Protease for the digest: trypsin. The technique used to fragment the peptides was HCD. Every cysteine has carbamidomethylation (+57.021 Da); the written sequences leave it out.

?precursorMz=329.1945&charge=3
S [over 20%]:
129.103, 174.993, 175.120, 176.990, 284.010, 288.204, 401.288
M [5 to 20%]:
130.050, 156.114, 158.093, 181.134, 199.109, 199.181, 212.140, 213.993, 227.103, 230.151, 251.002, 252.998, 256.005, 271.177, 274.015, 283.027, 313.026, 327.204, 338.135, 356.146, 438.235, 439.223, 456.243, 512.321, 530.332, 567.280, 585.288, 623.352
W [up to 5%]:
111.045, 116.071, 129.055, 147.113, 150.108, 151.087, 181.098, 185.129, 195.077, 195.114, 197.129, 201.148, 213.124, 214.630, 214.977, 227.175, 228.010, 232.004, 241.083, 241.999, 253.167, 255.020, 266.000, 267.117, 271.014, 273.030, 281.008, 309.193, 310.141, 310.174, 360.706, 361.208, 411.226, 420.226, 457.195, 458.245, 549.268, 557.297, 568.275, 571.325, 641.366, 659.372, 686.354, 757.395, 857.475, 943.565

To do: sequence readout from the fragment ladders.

Precursor at m/z 329.1945 and 3+, hence neutral mass 984.562 Da.

y series, C-terminal end first, starting from the mass of water plus a proton (19.018):
y1 175.120: +156.102 = R
y2 288.204: +113.084 = L/I
y3 401.288: +113.084 = L/I
y4 530.332: +129.044 = E
y5 659.372: +129.040 = E
y7 857.475: +198.103 = a mass that would fit P + T
The whole peptide (MH+) lies 128.09 above the last y ion, matching K

Series: b; read from: N-terminus; start: a proton (1.007):
b2 230.151: +229.144 = a mass that would fit K + T
b3 327.204: +97.053 = P
b4 456.243: +129.039 = E
b5 585.288: +129.045 = E
From the end of the b ladder to the whole peptide (MH+, less water): 382.27 = an open gap

Between the cleavages of b 230.151 and y 857.475, by the precursor mass: 101.05 = T

The match is KTPEELLR (calculated mass 984.560 Da). The ladders do not distinguish L from I.

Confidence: 99%
Matched peaks: y1 at 175.120; y2 at 288.204; y3 at 401.288; y3++ at 201.148; y4 at 530.332; y5 at 659.372; y7 at 857.475; b2 at 230.151; b3 at 327.204; b4 at 456.243; b5 at 585.288; y1-NH3 at 158.093; y2-NH3 at 271.177; y4-H2O at 512.321; y5-H2O at 641.366; b2-H2O at 212.140; b2-NH3 at 213.124; b3-H2O at 309.193; b3-NH3 at 310.174; b4-H2O at 438.235; b4-NH3 at 439.223; b5-H2O at 567.280; a5 at 557.297; int(PEE-H2O) at 338.135; int(PEE) at 356.146; int(TPEE) at 457.195